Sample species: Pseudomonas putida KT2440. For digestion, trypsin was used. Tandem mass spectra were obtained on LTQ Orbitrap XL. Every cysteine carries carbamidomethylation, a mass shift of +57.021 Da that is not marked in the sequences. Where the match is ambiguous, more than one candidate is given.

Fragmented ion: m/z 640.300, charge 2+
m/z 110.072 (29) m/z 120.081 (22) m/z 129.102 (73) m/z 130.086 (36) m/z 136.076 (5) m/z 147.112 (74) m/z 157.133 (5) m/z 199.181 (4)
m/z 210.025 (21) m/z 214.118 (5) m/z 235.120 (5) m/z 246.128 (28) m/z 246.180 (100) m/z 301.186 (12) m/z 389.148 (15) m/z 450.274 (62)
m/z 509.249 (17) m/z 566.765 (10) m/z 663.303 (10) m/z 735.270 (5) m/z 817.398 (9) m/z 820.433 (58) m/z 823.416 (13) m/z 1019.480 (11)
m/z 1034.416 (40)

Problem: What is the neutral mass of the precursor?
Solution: Multiplying (m/z − 1.00728) by 2 gives a neutral mass of 1278.585 Da.

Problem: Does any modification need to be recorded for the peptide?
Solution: No reportable modification.

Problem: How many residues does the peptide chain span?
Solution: The peptide is 11 residues long.

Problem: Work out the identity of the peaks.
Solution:
| m/z | ion |
|---|---|
| 147.112 | y1 |
| 246.180 | y2 |
| 823.416 | y7 |
| 509.249 | y9++ |
| 566.765 | y10++ |
| 735.270 | b6 |
| 1034.416 | b9 |
| 129.102 | y1-H2O |
| 130.086 | y1-NH3 |
| 110.072 | immonium H |
| 120.081 | immonium F |
| 136.076 | immonium Y |

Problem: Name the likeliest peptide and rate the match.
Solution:
* FDGHDYLADVK	99%

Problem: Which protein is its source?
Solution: UDP-N-acetylmuramoyl-tripeptide--D-alanyl-D-alanine ligase (murF, Q88N80), residues 49 to 59.

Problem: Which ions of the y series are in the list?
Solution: y1, y2, y7, y9 and y10.